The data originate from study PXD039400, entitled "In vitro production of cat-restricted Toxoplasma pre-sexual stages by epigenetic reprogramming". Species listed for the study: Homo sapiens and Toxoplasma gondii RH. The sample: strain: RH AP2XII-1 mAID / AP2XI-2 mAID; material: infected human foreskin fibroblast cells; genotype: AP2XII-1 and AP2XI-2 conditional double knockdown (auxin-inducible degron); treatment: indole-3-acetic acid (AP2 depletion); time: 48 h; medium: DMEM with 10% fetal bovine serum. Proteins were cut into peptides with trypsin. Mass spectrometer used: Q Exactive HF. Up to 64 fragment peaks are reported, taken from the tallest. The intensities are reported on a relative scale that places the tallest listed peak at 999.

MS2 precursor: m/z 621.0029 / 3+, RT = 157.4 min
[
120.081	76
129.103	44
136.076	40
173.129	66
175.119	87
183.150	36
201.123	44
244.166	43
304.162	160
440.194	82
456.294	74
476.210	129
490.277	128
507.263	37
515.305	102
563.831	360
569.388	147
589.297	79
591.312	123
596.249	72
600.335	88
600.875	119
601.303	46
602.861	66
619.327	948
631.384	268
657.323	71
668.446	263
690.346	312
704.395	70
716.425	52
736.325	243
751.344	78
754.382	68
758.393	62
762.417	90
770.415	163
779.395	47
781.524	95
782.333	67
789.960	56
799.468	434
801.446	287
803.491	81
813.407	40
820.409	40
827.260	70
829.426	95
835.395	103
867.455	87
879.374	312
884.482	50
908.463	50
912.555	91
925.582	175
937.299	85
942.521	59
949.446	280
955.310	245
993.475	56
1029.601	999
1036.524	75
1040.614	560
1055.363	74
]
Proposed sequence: KELLFPAINVNDC[+57.0215]VTK
Confidence in the match: 90%
Close rivals: nothing close
Modifications: carbamidomethylation on C13 | Monoisotopic mass: 1859.9815 Da | Precursor error: +2.9 ppm | Share of listed intensity explained: 16% | Cleavages seen: 6 of 15 | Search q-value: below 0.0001 | Precursor neutral mass: 1859.987 Da | Residues the ladder does not order: K1-F5, P6-A7, N11-D12, C13-K16
Assigned peaks: 120.081 Imm-F; 129.103 y1-H2O; 507.263 y4; 631.384 b5; 736.325 y6; 799.468 b7; 835.395 y7; 912.555 b8; 949.446 y8